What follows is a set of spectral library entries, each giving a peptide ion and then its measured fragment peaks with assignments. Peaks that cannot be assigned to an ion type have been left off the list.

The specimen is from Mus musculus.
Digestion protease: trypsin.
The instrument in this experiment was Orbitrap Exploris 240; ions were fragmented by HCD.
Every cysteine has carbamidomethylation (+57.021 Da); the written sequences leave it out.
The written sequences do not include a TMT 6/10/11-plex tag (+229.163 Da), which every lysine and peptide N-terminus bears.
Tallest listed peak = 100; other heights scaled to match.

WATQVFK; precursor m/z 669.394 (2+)
1) 120.079;9 (imm F)
2) 159.089;3 (imm W)
3) 230.110;4 (internal TQ)
4) 230.166;100 (tag ion)
5) 283.135;3 (internal ATQ-H2O)
6) 301.145;2 (internal ATQ)
7) 376.270;34 (y1+)
8) 388.249;15 (a1+)
9) 400.213;2 (internal ATQV)
10) 416.243;27 (b1+)
11) 459.285;5 (a2+)
12) 487.279;22 (b2+)
13) 523.336;34 (y2+)
14) 560.333;4 (a3+)
15) 570.315;3 (b3-H2O+)
16) 588.325;19 (b3+)
17) 622.404;20 (y3+)
18) 660.389;3 (p-H2O++)
19) 688.386;9 (a4+)
20) 698.371;7 (b4-H2O+)
21) 716.381;30 (b4+)
22) 732.448;1 (y4-H2O+)
23) 733.435;6 (y4-NH3+)
24) 750.460;12 (y4+)
25) 787.454;4 (a5+)
26) 815.448;20 (b5+)
27) 833.498;1 (y5-H2O+)
28) 851.505;22 (y5+)
29) 904.534;2 (y6-H2O+)
30) 922.540;25 (y6+)
31) 934.519;2 (a6+)
32) 962.513;7 (b6+)
Chance of being right: 0.99